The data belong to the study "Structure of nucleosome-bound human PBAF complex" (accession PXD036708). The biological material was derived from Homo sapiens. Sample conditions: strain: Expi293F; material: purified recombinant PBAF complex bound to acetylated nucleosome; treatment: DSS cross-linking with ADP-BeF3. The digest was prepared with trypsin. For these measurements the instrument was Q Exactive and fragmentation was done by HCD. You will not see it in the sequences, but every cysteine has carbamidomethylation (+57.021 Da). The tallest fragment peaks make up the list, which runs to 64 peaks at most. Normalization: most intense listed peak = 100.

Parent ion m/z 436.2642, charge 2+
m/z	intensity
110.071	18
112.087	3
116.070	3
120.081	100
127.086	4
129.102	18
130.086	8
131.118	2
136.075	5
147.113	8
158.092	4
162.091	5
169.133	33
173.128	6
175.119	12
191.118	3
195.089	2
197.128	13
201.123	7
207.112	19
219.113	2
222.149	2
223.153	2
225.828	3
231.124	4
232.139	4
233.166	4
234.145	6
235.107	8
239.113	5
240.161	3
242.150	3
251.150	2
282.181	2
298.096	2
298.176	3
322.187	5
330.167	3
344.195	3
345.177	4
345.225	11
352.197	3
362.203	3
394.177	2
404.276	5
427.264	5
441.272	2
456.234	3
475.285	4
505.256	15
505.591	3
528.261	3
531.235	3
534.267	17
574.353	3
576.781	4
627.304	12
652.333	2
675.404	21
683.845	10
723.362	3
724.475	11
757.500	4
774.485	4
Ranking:
#1 PVTVIQSK, probability 0.99
Molecular formula: C39H70N10O12
Precursor mass error: -4.1 ppm
Bond coverage: 6 of 7
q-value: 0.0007
Source protein: AT-rich interactive domain-containing protein 2 (ARID2, Q68CP9)
Position in protein: 699-706
Observed mass: 870.514 Da
Specificity: one end was not made by the enzyme
Assignments:
110.071	18	?
112.087	3	?
116.070	3	?
120.081	100	?
127.086	4	?
129.102	18	y1-H2O+
130.086	8	y1-NH3+
131.118	2	?
136.075	5	?
147.113	8	y1+
158.092	4	?
162.091	5	?
169.133	33	a2+
173.128	6	?
175.119	12	?
191.118	3	?
195.089	2	?
197.128	13	b2+
201.123	7	?
207.112	19	?
219.113	2	?
222.149	2	?
223.153	2	?
225.828	3	?
231.124	4	?
232.139	4	?
233.166	4	?
234.145	6	y2+
235.107	8	?
239.113	5	?
240.161	3	?
242.150	3	?
251.150	2	?
282.181	2	?
298.096	2	?
298.176	3	b3+
322.187	5	?
330.167	3	?
344.195	3	y3-H2O+
345.177	4	y3-NH3+
345.225	11	?
352.197	3	?
362.203	3	y3+
394.177	2	?
404.276	5	?
427.264	5	precursor-H2O++
441.272	2	?
456.234	3	?
475.285	4	y4+
505.256	15	?
505.591	3	?
528.261	3	?
531.235	3	?
534.267	17	?
574.353	3	y5+
576.781	4	?
627.304	12	?
652.333	2	?
675.404	21	y6+
683.845	10	?
723.362	3	?
724.475	11	?
757.500	4	?
774.485	4	?